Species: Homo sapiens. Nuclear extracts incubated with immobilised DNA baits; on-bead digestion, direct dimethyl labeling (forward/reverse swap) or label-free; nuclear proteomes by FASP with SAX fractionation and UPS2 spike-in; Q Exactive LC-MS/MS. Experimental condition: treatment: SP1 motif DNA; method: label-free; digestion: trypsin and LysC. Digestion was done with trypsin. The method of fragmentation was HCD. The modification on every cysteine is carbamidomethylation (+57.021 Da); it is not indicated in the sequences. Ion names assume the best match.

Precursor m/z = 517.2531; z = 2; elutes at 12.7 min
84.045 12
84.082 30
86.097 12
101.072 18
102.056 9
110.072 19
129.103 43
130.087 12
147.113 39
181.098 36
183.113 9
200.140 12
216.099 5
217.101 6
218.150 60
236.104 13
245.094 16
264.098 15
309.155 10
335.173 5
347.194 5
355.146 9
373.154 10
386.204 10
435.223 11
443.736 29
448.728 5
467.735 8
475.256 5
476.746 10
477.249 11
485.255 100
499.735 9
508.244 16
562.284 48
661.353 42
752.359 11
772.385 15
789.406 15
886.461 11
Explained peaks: 147.113 y1 +K, 218.150 y2 +A, 347.194 y3 +E, 475.256 y4 +Q, 562.284 y5 +S, 661.353 y6 +V, 789.406 y7 +Q, 886.461 y8 +P, 443.736 y8 2+, 245.094 b2 +M[Oxidation]P, 373.154 b3 +Q, 129.103 y1-H2O, 130.087 y1-NH3, 200.140 y2-H2O, 772.385 y7-NH3, 386.204 y7-H2O 2+, 435.223 y8-NH3 2+, 181.098 b2-CH4SO, 309.155 b3-CH4SO, 355.146 b3-H2O, 752.359 b7-CH4SO, 217.101 a2, 485.255 prec-CH4SO 2+, 508.244 prec-H2O 2+, 216.099 int. SQ, 84.045 imm E-H2O, 84.082 imm K-NH3, 101.072 imm Q, 102.056 imm E
Shortlist:
1. M[Oxidation]PQVSQEAK (0.99)
Molecular formula: C42H72N12O16S; Theoretical neutral mass: 1032.4910 Da; Bond coverage: 8 of 8; From protein: Msx2-interacting protein (SPEN, Q96T58); Taxon: Homo sapiens; Stretches of unproven order: none